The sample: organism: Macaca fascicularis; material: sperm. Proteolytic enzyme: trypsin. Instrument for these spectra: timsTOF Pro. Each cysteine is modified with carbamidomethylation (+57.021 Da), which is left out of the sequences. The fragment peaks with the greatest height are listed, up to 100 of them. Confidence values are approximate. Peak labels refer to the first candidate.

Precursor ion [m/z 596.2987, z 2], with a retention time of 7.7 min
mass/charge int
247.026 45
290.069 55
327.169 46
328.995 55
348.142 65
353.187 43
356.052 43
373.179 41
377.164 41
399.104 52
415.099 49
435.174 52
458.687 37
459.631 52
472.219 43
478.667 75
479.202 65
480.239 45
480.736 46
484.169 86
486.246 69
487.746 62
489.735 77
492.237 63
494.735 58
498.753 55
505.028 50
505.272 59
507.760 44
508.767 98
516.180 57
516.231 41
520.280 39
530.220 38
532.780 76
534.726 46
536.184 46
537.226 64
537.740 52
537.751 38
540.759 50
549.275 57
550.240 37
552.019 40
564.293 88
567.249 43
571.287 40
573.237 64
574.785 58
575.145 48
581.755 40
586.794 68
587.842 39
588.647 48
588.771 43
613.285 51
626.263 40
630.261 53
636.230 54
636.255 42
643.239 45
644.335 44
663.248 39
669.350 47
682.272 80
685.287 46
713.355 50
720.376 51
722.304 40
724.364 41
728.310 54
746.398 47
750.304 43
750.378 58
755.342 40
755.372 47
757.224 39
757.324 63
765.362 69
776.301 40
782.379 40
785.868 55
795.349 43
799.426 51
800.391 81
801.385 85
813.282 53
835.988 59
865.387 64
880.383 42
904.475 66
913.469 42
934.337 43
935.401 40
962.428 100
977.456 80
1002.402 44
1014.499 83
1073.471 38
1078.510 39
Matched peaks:
mz,ion
800.391,y7-CH4SO
977.456,y8
613.285,y5-NH3
713.355,y6-CH4SO
480.736,y8-NH3(2+)
480.239,y8-H2O(2+)
913.469,y8-CH4SO
377.164,y3
1078.510,y9
Potential peptides:
* LTLSM[Oxidation]RPDDK (0.90)
Bonds covered: 3 of 9 | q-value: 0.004